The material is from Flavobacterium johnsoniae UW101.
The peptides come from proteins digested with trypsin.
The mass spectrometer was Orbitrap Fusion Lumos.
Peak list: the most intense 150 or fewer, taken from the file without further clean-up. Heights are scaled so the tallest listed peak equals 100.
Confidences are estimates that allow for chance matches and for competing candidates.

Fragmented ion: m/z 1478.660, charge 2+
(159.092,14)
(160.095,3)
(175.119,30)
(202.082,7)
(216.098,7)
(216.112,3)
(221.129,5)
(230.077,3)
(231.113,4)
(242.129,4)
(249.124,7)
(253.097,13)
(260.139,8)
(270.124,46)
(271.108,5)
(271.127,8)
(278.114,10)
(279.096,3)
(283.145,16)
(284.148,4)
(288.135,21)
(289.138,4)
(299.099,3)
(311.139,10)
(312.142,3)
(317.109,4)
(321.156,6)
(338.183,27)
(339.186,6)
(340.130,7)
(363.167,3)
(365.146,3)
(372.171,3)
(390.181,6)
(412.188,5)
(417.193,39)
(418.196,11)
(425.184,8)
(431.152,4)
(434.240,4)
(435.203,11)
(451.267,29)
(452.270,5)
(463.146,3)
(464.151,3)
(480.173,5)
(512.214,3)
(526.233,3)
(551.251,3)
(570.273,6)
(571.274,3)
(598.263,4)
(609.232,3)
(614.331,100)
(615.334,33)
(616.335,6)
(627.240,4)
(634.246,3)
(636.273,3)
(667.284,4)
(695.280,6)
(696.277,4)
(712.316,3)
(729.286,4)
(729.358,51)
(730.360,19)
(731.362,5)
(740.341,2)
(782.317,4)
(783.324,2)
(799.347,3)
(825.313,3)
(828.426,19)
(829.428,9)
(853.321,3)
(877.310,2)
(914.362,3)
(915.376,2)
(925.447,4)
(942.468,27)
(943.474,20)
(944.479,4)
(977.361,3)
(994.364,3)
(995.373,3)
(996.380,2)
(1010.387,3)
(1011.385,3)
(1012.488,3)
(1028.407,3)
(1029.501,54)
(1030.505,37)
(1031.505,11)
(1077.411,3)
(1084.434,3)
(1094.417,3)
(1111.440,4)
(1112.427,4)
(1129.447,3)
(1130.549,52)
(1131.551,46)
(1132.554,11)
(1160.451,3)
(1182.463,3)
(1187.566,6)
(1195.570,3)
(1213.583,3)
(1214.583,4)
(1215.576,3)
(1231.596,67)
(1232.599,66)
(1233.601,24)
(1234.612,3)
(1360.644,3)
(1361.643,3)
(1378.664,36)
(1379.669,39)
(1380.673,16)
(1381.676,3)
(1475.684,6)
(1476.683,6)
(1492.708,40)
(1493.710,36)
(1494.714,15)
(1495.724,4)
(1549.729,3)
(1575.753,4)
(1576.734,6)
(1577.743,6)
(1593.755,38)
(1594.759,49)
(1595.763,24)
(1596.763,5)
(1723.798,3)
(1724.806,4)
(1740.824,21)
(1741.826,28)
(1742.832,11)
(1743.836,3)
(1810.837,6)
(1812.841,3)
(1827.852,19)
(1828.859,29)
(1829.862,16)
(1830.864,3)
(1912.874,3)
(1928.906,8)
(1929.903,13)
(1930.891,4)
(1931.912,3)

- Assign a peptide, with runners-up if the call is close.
  WTFYNSDNTSFTNFTTSNVDYLYR (confidence 0.99)

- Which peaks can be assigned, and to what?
  y4	614.331
y10	1231.596
y10 13C	1232.599
y8	1029.501
y9	1130.549
y5	729.358
y13 13C	1594.759
b2-H2O	270.124
y9 13C	1131.551
y12	1492.708
y11 13C	1379.669
b3-H2O	417.193
y13	1593.755
y8 13C	1030.505
y12 13C	1493.710
y11	1378.664
y4 13C	615.334
y1	175.119
y15 13C	1828.859
y3	451.267
y14 13C	1741.826
y2	338.183
y7	942.468
y13 13C2	1595.763
y10 13C2	1233.601
b2	288.135
y14	1740.824
y7 13C	943.474
y15	1827.852
y6	828.426
y5 13C	730.360
y11 13C2	1380.673
internal FY-CO	283.145
y15 13C2	1829.862
y12 13C2	1494.714
imm. W	159.092
y16 13C	1929.903
y14 13C2	1742.832
y9 13C2	1132.554
b3-H2O 13C	418.196
b3	435.203
y8 13C2	1031.505
internal FY	311.139
internal YN	278.114
y6 13C	829.428
a2	260.139
internal FYN	425.184
b2-H2O 13C	271.127
y16	1928.906
internal TF	249.124
internal NT	216.098
internal NS	202.082
y4 13C2	616.335
y2-NH3	321.156
y2 13C	339.186
y12-NH3 13C	1476.683
a4	570.273
y12-NH3	1475.684
b5-NH3	695.280
y13-NH3	1576.734
y15-NH3	1810.837
y13-NH3 13C	1577.743
internal TF-CO	221.129
y3 13C	452.270
y13 13C3	1596.763
internal TFY	412.188
y5 13C2	731.362
internal YNSD	480.173
internal FY-CO 13C	284.148
y13-H2O	1575.753
y14-NH3 13C	1724.806
y7-NH3	925.447
y7 13C2	944.479
y16 13C2	1930.891
b2 13C	289.138
b6-NH3	782.317
b4	598.263
internal NSD	317.109
y3-NH3	434.240
y12 13C3	1495.724
b5-NH3 13C	696.277
b9-H2O	1111.440
internal NSDN	431.152
b9-NH3	1112.427
internal TF-H2O	231.113
y15 13C3	1830.864
y14 13C3	1743.836
internal YNS	365.146
y11 13C3	1381.676
internal DY	279.096
y10 13C3	1234.612
internal TFYN	526.233
b8	1028.407
b5	712.316
a4 13C	571.274
internal FYNS	512.214
internal DN	230.077
b8-NH3	1011.385
b7	914.362
y11-NH3	1361.643
y14-NH3	1723.798
y11-H2O	1360.644
internal FY 13C	312.142
internal NSD-H2O	299.099
imm. W 13C	160.095
y10-H2O	1213.583
b6	799.347
internal FTN	363.167
b6-NH3 13C	783.324

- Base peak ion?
  Peak at m/z 614.331, assigned y4: the last 4 residues (YLYR), charge 1+.